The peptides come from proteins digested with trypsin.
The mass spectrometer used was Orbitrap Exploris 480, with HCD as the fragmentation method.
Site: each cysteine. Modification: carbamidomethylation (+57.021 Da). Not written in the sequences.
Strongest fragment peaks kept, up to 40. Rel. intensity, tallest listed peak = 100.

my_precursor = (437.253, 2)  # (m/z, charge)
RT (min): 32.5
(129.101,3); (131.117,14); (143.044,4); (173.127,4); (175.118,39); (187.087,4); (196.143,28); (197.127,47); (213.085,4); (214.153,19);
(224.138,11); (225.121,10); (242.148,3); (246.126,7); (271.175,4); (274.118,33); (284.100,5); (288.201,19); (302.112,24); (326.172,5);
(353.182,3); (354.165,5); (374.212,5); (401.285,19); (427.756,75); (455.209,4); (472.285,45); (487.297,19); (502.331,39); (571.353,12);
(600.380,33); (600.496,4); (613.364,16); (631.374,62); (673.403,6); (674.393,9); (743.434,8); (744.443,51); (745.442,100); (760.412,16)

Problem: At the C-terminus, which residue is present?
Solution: Arginine, written R.

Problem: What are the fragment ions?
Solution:
175.118 y1
374.212 y3
487.297 y4
600.380 y5
760.412 y6
274.118 b2
246.126 a2

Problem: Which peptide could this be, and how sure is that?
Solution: LCILQAR, probability 95%

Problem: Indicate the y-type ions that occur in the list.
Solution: y1, y3, y4, y5 and y6.

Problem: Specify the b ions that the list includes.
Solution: b2.